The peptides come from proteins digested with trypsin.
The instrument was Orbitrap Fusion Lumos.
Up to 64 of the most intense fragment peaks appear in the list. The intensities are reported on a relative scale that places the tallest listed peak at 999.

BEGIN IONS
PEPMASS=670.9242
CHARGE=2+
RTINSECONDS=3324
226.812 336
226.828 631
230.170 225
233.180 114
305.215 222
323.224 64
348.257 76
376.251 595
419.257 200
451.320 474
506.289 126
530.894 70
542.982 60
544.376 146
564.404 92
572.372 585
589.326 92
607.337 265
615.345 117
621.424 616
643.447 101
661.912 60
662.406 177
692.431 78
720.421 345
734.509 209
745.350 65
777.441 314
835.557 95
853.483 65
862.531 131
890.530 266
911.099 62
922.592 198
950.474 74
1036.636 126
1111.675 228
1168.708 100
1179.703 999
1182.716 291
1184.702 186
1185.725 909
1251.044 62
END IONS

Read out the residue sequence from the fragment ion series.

The precursor, m/z 670.9242 with charge state 2+, has neutral mass 1339.834 Da.

The y ions, taken from the C-terminus, build up from water plus a proton (19.018):
y1 451.320: +432.302 = K(+304.21)
y2 564.404: +113.084 = L/I
y3 621.424: +57.020 = G
y4 734.509: +113.085 = L/I
y5 835.557: +101.048 = T
y6 922.592: +87.035 = S
Gap from the last y ion to MH+: 418.25 = N with the terminal +304.21

The b ladder begins at 1.007 (a proton) and is read from the N-terminus:
b1 419.257: +418.250 = N with the terminal +304.21
b2 506.289: +87.032 = S
b3 607.337: +101.048 = T
b4 720.421: +113.084 = L/I
b5 777.441: +57.020 = G
b6 890.530: +113.089 = L/I
End of the b ladder to MH+ - H2O: 432.30 = K(+304.21)

Spectrum assigned to [+304.2071]-NSTLGLK[+304.2071] (calc. 1339.832 Da). Telling L from I takes more than these masses.

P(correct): 99%
Peaks accounted for: 451.320 y1; 564.404 y2; 621.424 y3; 734.509 y4; 835.557 y5; 922.592 y6; 419.257 b1; 506.289 b2; 607.337 b3; 720.421 b4; 777.441 b5; 890.530 b6; 589.326 b3-H2O; 862.531 a6; 661.912 prec-H2O^2+; 662.406 prec-NH3^2+; 305.215 whole tag